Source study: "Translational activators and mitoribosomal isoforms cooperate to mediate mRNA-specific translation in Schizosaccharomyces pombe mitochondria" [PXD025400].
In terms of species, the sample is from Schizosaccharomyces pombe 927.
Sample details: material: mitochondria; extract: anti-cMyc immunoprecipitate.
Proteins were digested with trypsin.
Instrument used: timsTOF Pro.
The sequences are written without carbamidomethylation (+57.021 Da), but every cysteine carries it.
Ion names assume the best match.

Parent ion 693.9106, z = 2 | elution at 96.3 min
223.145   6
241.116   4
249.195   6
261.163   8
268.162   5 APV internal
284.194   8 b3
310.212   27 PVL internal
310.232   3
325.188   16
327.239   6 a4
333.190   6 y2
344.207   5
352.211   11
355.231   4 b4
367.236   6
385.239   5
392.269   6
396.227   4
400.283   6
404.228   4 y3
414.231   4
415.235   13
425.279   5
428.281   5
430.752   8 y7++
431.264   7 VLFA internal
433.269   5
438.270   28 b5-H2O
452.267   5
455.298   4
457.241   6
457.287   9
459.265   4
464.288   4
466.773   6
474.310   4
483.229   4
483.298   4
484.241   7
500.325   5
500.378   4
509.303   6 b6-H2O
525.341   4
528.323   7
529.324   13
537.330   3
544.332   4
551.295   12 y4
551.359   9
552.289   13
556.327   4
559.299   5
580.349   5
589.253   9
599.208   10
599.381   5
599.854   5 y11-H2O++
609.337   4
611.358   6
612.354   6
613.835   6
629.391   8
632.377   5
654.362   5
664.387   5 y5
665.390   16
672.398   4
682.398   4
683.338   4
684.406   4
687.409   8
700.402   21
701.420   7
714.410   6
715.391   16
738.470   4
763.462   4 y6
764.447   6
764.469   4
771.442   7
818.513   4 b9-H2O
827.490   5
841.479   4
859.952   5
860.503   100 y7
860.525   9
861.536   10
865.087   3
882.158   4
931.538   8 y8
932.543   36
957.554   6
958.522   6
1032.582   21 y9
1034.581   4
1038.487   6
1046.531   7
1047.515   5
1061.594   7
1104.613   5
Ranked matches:
#1 LGLATAPVLFAWK, 99%
Modifications: none | Calculated monoisotopic mass: 1385.8071 Da | Explained intensity: 33% | Bond coverage: 9 of 12 | Protein match: Decaprenyl-diphosphate synthase subunit 1 (dps1, O43091) | Species: Schizosaccharomyces pombe | Neutral mass: 1385.807 Da